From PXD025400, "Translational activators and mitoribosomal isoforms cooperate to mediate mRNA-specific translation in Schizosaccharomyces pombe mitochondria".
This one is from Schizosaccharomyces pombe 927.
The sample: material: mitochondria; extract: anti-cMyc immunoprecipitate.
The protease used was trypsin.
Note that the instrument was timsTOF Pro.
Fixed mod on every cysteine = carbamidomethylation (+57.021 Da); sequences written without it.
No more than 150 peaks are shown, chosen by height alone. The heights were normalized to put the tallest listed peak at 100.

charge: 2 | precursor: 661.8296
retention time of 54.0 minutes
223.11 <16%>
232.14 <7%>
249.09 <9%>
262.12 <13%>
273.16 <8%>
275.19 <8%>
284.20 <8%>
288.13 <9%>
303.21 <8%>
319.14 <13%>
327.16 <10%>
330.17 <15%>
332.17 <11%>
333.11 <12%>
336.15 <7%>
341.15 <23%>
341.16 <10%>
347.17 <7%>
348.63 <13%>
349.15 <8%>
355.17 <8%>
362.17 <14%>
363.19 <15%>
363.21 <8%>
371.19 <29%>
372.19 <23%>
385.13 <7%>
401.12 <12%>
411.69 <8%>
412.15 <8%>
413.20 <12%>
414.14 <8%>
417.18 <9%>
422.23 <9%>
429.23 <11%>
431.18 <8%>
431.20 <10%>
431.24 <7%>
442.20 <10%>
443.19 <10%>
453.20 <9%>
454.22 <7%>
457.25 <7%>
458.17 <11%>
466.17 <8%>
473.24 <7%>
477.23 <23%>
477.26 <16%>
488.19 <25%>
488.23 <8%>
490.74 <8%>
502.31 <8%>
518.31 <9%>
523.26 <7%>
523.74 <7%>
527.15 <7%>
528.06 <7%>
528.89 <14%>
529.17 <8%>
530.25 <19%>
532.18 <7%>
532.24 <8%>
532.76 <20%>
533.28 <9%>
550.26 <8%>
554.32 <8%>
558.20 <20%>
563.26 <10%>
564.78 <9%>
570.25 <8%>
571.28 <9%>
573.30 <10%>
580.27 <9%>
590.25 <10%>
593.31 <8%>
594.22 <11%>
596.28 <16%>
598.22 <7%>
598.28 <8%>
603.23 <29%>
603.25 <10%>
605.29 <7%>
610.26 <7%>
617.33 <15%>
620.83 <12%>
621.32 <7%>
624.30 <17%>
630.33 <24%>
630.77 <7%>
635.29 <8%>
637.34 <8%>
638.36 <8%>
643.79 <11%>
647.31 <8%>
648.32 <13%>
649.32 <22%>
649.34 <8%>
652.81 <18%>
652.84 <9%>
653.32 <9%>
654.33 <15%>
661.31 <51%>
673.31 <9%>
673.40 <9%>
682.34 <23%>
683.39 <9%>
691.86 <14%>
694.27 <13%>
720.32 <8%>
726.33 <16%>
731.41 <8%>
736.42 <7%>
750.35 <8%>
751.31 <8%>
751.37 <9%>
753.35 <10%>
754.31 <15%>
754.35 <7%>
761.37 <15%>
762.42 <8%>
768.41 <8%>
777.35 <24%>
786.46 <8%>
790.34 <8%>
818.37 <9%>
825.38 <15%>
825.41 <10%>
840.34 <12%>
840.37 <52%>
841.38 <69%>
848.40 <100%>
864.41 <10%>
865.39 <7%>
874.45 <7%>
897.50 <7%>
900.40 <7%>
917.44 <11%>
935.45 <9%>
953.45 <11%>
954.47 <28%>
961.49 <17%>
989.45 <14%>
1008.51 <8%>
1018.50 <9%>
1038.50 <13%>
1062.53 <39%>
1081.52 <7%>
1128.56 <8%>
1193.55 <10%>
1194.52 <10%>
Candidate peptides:
1) LM[Oxidation]TLAEASEDVK	probable, 90%
Molecular formula: C55H95N13O22S; Error: +0.8 ppm; Matched intensity: 14%; Bond coverage: 6 of 11; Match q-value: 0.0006; Protein's organism: Schizosaccharomyces pombe; Measured neutral mass: 1321.645 Da; Order taken from the database: A7-K12
What each peak is:
mz,ion
648.32,y6
777.35,y7
848.40,y8
961.49,y9
1062.53,y10
605.29,y11 2+
362.17,b3
523.26,y10-NH3 2+
596.28,y11-H2O 2+
457.25,b4-H2O
652.81,p-H2O 2+
Likely interfering peptide: LEQLSEFNSEK, charge 2, m/z 662.33; its peaks: y3 363.19, b3 371.19, y4 477.23, y5 624.30, y6 753.35, y7 840.37, y8 953.45, y9 1081.52